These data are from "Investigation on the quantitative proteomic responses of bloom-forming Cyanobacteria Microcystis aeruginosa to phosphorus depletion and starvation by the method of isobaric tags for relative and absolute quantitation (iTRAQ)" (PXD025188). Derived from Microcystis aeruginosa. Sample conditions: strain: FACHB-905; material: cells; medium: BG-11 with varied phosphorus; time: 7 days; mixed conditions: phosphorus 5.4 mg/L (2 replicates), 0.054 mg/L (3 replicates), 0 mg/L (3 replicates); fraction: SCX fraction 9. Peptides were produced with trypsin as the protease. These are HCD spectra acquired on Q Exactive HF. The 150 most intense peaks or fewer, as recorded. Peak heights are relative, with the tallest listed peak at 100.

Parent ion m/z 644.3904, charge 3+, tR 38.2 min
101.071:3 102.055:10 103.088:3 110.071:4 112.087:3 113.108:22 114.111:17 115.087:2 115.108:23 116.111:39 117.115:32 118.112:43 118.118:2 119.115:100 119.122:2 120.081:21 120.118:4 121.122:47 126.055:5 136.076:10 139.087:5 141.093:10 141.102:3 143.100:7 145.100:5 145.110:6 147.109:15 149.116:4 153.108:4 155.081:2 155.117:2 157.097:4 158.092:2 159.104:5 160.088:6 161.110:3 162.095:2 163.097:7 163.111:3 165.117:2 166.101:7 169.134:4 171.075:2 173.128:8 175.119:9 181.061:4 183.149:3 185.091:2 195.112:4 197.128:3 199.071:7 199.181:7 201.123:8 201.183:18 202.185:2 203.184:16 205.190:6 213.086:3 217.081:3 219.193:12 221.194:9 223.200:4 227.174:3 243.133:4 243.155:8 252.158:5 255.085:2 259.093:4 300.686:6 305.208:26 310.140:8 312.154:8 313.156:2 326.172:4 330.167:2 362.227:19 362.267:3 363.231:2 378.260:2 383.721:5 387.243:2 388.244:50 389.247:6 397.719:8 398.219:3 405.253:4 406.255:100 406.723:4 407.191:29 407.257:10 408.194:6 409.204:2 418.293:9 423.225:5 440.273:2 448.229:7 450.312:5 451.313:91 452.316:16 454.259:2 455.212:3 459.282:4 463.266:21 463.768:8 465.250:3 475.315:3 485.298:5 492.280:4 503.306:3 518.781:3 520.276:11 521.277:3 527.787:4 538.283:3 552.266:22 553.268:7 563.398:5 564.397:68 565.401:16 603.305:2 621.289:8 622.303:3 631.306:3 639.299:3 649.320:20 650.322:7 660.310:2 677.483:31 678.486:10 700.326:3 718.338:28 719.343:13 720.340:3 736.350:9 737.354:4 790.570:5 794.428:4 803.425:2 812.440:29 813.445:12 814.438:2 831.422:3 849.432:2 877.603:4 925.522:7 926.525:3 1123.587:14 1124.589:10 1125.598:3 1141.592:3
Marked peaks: y1 +K[+304.2054] 451.313; y2 +L 564.397; y3 +L 677.483; y4 +L 790.570; y5 +S 877.603; b1 +[+304.2054]-T 406.255; b2 +P 503.306; b5 +PPD 812.440; b6 +L 925.522; b8 +ES 1141.592; b2-H2O 485.298; b5-H2O 794.428; b8-H2O 1123.587; a1 378.260; a2 475.315; int(PPD) 310.140; int(PPPD) 407.191; int(PDLE) 455.212; int(PPPDL) 520.276; int(PPDLE) 552.266; imm(E) 102.055; intact tag 305.208; reporter ion 113.108; reporter ion 114.111; reporter ion 115.108; reporter ion 116.111; reporter ion 117.115; reporter ion 118.112; reporter ion 118.118; reporter ion 119.115; reporter ion 119.122; reporter ion 120.118; reporter ion 121.122; b1 iso1 407.257; int(PPPD) iso1 408.194; y1 iso1 452.316; int(PPPDL) iso1 521.277; int(PPDLE) iso1 553.268; y2 iso1 565.401; y3 iso1 678.486; b5 iso1 813.445; b6 iso1 926.525; b8-H2O iso1 1124.589; b8-H2O iso2 1125.598
ID: [+304.2054]-TPPPDLESLLLK[+304.2054] - 0.99
Mods: an iTRAQ 8-plex tag on the N-terminus and an iTRAQ 8-plex tag on K12 | Molecular formula: C75[13C]14H151N19[15N]2O25 | Theoretical neutral mass: 1930.1600 Da | Precursor error: -5.5 ppm | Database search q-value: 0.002 | Protein's organism: Microcystis aeruginosa | Neutral mass: 1930.149 Da | Order not shown by the fragments: P3-D5